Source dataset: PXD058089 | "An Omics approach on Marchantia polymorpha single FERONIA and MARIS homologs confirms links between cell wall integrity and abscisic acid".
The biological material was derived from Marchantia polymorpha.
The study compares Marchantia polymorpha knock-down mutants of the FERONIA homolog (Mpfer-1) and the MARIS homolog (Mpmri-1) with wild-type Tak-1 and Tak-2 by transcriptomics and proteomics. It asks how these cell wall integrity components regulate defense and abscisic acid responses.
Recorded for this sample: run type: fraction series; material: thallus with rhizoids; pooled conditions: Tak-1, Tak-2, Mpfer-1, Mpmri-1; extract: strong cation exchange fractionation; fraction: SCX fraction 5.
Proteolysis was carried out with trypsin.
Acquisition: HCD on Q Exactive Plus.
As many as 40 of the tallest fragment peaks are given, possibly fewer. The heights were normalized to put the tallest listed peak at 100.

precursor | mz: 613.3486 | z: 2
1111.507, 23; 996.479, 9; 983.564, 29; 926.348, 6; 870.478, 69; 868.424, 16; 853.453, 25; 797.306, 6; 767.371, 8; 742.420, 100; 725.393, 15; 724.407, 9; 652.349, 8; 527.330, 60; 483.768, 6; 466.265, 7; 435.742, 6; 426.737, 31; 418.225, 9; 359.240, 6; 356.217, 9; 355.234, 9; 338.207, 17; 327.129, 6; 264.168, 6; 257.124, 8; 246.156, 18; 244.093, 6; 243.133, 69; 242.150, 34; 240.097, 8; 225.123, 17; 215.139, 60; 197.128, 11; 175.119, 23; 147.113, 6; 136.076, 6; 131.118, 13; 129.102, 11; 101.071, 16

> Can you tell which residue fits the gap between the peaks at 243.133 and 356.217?
Observed 113.084, residue mass 113.084, matched to leucine or isoleucine (L/I).

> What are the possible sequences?
ELLQQSPALAR
Reliability: very strong

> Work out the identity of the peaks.
y1 at 175.119 | y2 at 246.156 | y3 at 359.240 | y5 at 527.330 | y5++ at 264.168 | y7 at 742.420 | y8 at 870.478 | y8++ at 435.742 | y9 at 983.564 | b2 at 243.133 | b3 at 356.217 | y7-H2O at 724.407 | y7-NH3 at 725.393 | y8-NH3 at 853.453 | y8-H2O++ at 426.737 | y9-NH3++ at 483.768 | b2-H2O at 225.123 | b3-H2O at 338.207 | b4-H2O at 466.265 | a2 at 215.139 | int(LQ) at 242.150 | int(QQ) at 257.124 | int(LLQ) at 355.234 | imm Q at 101.071

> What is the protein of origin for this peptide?
Prefoldin subunit 3 (AXG93_115s1160, A0A176W5V8), residues 156 to 166 (not unique: other genes encoding it, 1).

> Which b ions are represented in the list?
b2 and b3.